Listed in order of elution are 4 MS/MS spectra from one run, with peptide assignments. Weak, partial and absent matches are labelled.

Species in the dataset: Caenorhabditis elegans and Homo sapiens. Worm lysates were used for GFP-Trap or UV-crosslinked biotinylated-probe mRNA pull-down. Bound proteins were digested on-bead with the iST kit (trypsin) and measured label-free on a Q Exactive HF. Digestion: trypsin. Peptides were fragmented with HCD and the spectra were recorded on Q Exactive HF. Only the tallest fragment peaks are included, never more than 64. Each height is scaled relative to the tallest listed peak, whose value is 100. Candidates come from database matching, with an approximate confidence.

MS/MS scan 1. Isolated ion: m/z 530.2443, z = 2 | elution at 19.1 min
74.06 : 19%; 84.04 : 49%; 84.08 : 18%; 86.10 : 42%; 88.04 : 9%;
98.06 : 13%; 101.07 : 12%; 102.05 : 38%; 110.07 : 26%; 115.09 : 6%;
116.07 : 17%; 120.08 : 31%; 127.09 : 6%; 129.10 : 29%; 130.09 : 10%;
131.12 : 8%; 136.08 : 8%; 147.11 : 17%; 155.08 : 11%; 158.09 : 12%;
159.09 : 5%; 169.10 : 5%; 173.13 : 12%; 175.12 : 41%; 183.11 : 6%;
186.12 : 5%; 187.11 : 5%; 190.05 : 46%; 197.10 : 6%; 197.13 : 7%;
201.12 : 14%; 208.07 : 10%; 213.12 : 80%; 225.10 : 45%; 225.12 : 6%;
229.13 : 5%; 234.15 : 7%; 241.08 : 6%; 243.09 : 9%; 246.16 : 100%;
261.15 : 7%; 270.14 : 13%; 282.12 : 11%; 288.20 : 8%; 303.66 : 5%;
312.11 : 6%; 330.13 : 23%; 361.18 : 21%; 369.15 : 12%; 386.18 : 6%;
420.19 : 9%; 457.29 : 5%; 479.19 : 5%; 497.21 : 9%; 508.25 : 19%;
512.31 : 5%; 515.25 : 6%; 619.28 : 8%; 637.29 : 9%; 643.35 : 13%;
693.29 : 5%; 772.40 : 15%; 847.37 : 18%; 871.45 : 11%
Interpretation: GGPAHSEGPGPP
Confidence in the match: leaning
Explained peaks:
| m/z | ion |
|---|---|
| 84.04 | imm E-18 |
| 98.06 | y1-18 |
| 102.05 | imm E |
| 110.07 | imm H |
| 116.07 | y1 |
| 213.12 | y2 |
| 270.14 | y3 |
| 420.19 | b5 |
| 693.29 | b8 |
| 847.37 | b10 |

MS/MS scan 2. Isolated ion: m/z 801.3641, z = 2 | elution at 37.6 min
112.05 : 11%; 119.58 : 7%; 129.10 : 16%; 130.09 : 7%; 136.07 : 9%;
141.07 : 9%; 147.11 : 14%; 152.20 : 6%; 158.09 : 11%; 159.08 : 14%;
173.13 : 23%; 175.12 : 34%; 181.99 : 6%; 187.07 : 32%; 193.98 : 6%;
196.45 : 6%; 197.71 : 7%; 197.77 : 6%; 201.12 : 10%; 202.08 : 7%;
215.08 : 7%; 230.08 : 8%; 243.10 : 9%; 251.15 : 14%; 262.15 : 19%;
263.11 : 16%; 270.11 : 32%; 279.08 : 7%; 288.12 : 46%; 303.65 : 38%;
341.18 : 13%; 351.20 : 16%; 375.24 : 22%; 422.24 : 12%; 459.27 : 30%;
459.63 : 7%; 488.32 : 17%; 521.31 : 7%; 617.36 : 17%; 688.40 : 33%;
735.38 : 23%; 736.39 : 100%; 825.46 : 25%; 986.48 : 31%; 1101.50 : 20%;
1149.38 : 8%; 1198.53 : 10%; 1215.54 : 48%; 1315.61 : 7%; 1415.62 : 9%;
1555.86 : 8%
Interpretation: unknown

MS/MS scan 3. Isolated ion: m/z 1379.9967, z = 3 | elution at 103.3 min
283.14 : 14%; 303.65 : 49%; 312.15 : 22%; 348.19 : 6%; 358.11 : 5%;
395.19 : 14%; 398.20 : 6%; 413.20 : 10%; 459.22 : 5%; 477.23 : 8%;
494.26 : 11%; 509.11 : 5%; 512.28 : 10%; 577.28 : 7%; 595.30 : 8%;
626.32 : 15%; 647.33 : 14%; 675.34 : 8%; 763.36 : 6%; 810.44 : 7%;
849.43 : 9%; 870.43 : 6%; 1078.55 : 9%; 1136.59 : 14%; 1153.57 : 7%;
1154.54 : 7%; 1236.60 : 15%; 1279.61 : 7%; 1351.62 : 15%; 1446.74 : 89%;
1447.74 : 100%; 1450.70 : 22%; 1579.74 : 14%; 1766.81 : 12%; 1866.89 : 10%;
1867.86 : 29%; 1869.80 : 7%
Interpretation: not identified

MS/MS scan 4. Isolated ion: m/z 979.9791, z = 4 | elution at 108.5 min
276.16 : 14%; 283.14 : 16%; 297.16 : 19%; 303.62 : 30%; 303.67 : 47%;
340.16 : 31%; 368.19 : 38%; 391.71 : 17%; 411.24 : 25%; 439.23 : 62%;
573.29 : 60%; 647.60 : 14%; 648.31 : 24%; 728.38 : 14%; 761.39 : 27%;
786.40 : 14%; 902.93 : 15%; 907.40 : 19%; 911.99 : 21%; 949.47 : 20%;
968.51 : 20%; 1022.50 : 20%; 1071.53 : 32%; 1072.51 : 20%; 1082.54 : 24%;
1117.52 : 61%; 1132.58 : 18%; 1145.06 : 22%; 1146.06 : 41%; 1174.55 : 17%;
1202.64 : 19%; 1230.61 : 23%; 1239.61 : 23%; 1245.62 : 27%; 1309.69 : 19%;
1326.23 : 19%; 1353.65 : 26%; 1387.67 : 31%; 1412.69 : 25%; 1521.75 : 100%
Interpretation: no peptide assigned